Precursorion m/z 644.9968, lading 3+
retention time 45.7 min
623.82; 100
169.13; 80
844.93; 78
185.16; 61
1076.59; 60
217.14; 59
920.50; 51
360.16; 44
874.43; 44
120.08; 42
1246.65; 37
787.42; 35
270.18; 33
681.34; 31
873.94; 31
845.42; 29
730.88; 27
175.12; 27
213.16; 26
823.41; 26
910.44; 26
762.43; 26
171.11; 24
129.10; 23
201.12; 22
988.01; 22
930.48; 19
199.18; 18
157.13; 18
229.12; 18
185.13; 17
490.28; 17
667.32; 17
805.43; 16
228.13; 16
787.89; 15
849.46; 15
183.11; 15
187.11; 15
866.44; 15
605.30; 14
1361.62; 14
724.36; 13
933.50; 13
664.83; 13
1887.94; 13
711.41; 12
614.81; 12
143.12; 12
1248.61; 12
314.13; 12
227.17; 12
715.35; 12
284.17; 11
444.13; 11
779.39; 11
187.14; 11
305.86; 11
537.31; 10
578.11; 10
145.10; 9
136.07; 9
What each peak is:
- y1 +R, 175.12
- y4 +ALM, 490.28
- y5 +D, 605.30
- y7 +TV, 805.43
- y11, 1246.65
- y11^2, 623.82
- y12^2 +D, 681.34
- y13^2 +V, 730.88
- y14^2 +I, 787.42
- y15^2 +D, 844.93
- y16^2 +M, 910.44
- b3 +LMD, 360.16
- y11-H2O^2, 614.81
- a2, 217.14
- internal-DPT, 314.13
Putative peptide: LMDIVDPTDKTVDALMR
Chance of being right: 0.99
Other contenders: none
Modifications: none; Elemental formula: C82H141N21O28S2; Monoisotopic mass: 1931.9696 Da; Matched intensity: 34%; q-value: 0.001; Residues whose order the peaks leave open: P7-K10, T11-V12, A14-M16

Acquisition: Digestion was done with trypsin. Run on Orbitrap Exploris 480, fragmented with HCD.